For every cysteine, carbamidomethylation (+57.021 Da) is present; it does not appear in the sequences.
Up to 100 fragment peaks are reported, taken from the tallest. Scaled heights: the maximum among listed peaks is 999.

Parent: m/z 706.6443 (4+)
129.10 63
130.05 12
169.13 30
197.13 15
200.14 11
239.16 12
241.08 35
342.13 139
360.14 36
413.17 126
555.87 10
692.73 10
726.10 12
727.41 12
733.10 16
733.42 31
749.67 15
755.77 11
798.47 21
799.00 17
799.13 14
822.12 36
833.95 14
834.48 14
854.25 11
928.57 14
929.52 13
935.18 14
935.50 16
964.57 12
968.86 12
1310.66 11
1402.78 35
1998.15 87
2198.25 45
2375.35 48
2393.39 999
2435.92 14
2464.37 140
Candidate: (+42.01)-SETAPVAQAASTATEKPAAAKKTKKPAK 0.90
Modified residues: acetylation on the N-terminus; Chemical formula: C122H211N35O41; Calculated monoisotopic mass: 2822.5502 Da; Error: -0.7 ppm; Matched intensity: 77%; Bonds covered: 7 of 27; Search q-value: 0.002; Protein match: Histone H1.1 (H1-1, P43275); Species: Mus musculus; Measured neutral mass: 2822.548 Da; Residues the ladder does not order: E2-T3, P5-V6, A7-Q8, S11-A13, T14-K28
Ions assigned: y1-H2O (129.10) | b1 (130.05) | int(PV-CO) (169.13) | int(PV) (197.13) | y2-H2O (200.14) | b2-H2O (241.08) | b3-H2O (342.13) | b3 (360.14) | b4-H2O (413.17) | y22^3+ (733.10) | y24^3+ (798.47) | y15^2+ (799.00) | y18^2+ (928.57) | y20 (1998.15) | y24-H2O (2375.35) | y24 (2393.39)

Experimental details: Taxonomy: Mus musculus. Digestion was done with trypsin. MS/MS acquired on Q Exactive.